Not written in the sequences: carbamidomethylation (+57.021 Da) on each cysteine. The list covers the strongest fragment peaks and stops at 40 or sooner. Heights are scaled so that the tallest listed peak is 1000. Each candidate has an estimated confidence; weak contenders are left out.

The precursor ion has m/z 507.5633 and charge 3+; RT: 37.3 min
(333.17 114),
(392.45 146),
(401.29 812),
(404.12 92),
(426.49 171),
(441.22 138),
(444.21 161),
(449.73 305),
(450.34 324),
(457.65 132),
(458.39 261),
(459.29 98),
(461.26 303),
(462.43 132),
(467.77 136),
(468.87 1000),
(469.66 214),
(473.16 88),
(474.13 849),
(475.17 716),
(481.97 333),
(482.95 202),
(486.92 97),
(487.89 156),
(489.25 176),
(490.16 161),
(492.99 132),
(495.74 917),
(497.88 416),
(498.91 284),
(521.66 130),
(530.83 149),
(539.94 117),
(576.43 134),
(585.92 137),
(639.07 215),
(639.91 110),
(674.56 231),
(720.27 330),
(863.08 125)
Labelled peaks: y3 at 333.17 | y4 at 404.12 | y5 at 461.26 | y8++ at 401.29 | b6 at 720.27 | b9++ at 530.83 | y5-NH3 at 444.21 | b9-H3PO4++ at 481.97 | b11-H2O++ at 585.92
Candidate peptides:
1) KES[+79.9663]PPTPDQGAASR | more likely than not
2) KESPPT[+79.9663]PDQGAASR | less likely
These differ only in where the modification sits.
Source protein: Serine/threonine-protein kinase PAK 5 (Pak5, Q8C015) | Residues: 102-115

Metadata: Origin (species): Mus musculus. Global hippocampal phosphoproteome profiling of the 5XFAD familial Alzheimer's disease mouse model versus wild-type mice across three ages (three, six and nine months) with equal numbers of males and females. These runs belong to the nine-month time point. Recorded for this sample: material: hippocampus; time: 9 months of age; extract: TiO2-enriched phosphopeptides. Proteolysis was carried out with trypsin. Fragmentation by CID; spectra measured on LTQ Orbitrap Elite. Expect fragment mass errors of up to 0.5 m/z.